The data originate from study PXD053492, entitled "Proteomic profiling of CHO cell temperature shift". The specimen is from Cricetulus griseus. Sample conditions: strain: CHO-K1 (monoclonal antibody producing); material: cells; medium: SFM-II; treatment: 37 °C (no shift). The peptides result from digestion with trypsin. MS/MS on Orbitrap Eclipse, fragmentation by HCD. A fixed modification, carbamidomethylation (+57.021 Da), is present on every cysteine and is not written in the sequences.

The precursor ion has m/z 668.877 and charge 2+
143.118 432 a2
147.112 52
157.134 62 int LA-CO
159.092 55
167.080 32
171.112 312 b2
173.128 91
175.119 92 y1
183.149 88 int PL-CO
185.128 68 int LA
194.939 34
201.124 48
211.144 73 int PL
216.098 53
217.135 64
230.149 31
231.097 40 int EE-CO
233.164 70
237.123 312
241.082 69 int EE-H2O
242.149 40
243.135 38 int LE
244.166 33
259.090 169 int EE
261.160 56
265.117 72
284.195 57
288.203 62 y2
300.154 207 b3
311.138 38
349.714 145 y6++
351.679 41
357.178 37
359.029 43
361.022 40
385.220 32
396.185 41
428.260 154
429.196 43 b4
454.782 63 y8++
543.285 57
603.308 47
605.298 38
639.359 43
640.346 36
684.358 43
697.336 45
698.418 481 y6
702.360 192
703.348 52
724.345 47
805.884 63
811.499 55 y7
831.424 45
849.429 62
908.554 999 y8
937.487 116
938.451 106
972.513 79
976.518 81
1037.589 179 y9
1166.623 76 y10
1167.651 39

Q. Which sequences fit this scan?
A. GLEEPLPLAEIR (99%)

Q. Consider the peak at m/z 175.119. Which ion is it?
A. Peak m/z 175.119 -> y1: the last residue (R), charge 1+.